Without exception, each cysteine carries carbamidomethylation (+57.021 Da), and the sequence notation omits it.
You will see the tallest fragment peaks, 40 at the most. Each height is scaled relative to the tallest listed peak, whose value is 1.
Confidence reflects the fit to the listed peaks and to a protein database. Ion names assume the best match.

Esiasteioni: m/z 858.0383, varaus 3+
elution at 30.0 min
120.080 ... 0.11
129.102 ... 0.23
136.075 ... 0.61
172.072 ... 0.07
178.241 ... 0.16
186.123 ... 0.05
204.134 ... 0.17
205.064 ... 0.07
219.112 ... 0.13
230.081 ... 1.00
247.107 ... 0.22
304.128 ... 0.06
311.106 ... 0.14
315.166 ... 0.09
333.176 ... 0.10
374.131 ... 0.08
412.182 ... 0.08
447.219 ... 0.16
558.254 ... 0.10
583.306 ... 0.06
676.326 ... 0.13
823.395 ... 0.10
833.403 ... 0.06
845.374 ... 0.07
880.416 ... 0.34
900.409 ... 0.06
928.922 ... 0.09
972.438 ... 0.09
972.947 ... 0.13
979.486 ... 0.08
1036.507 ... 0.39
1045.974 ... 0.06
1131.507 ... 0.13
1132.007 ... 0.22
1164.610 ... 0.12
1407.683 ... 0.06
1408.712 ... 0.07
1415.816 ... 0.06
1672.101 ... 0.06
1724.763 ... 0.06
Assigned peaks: y2 +GK = 204.134, y3 +E = 333.176, y4 +N = 447.219, y6 +TQ = 676.326, y7 +F = 823.395, y8 +G = 880.416, y9 +V = 979.486, y10 +G = 1036.507, y11 +K = 1164.610, y13 +NE = 1407.683, y16(2+) +DNY = 900.409, y17(2+) +G = 928.922, y18(2+) +S = 972.438, y19(2+) +F = 1045.974, y21(2+) +GN = 1131.507, b2 +YM(+15.99) = 311.106, y1-18 = 129.102, y2-18 = 186.123, y3-18 = 315.166, y5-17 = 558.254, b2-64 = 247.107, b3-64 = 304.128, internal-GN = 172.072, internal-M(+15.99)G = 205.064, internal-SGDN = 374.131, Imm-F = 120.080, Imm-Y = 136.075, y18(2+) M+1 = 972.947, y21(2+) M+1 = 1132.007
Peptide matches:
1. YM(+15.99)GNFSGDNYNEKGVGFTQNEGK | firm, 99%
Mods: oxidation on M2; Elemental formula: C110H158N30O40S; Precursor mass error: -1.6 ppm; Share of listed intensity explained: 70%; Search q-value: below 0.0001; Neutral mass: 2571.093 Da; Order not fixed by the main ion series: Y1-M2, G3-N4, D8-Y10, N11-E12, T18-Q19, G22-K23

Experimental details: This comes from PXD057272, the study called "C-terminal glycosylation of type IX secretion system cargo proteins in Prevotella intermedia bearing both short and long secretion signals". This sample is of Prevotella intermedia ATCC 25611 = DSM 20706 origin. Sample details: strain: ATCC 25611; medium: brain-heart infusion and tryptic soy broth with hemin, vitamin K and cysteine; time: 24 h growth. Proteolytic enzyme: trypsin. Source instrument: Orbitrap Fusion Lumos.